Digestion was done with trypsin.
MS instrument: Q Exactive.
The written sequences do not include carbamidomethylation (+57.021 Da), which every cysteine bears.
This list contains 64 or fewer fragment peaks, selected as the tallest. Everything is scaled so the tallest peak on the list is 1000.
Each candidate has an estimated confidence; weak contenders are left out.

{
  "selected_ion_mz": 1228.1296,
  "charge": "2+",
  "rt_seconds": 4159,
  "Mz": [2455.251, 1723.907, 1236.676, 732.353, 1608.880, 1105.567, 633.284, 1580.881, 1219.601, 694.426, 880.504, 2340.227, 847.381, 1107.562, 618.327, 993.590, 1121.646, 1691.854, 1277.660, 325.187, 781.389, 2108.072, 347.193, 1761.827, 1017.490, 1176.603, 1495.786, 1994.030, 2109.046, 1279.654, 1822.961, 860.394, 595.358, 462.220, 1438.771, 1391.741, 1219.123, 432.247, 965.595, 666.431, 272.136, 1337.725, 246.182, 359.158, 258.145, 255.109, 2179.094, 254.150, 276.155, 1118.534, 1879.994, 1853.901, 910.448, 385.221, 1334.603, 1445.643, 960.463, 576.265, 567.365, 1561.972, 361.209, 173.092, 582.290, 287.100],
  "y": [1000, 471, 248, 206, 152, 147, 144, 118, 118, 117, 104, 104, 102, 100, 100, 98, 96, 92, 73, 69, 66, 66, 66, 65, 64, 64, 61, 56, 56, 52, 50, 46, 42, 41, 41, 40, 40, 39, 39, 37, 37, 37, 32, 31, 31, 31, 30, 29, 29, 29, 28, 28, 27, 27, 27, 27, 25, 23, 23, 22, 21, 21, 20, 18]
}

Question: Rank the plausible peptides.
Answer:
* DRIPIVWLQDTTGIDVGNDAEK, probability 0.99

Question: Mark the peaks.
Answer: 2455.251 [prec]; 1723.907 [b15]; 1236.676 [b10]; 732.353 [y7]; 1608.880 [b14]; 633.284 [y6]; 1580.881 [a14]; 694.426 [b6]; 880.504 [b7]; 2340.227 [y21]; 847.381 [y8]; 993.590 [b8]; 1121.646 [b9]; 347.193 [y3]; 1761.827 [y16]; 1017.490 [y10]; 1495.786 [b13]; 1994.030 [b18]; 2109.046 [b19]; 1822.961 [b16]; 595.358 [b5]; 462.220 [y4]; 1438.771 [b12]; 1219.123 [prec-H2O²⁺]; 965.595 [a8]; 666.431 [a6]; 272.136 [b2]; 1337.725 [b11]; 258.145 [y2-H2O]; 255.109 [b2-NH3]; 276.155 [y2]; 1118.534 [y11]; 1879.994 [b17]; 385.221 [b3]; 1334.603 [y13]; 1445.643 [y14-NH3]; 960.463 [y9]; 576.265 [y5]; 567.365 [a5]; 287.100 [GND internal]

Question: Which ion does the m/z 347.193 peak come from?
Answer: At m/z 347.193 the ion is y3, which denotes the last 3 residues (AEK), charge 1+.

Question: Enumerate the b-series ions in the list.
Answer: b2, b3, b5, b6, b7, b8, b9, b10, b11, b12, b13, b14, b15, b16, b17, b18 and b19.

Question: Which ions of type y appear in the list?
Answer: y2, y3, y4, y5, y6, y7, y8, y9, y10, y11, y13, y16 and y21.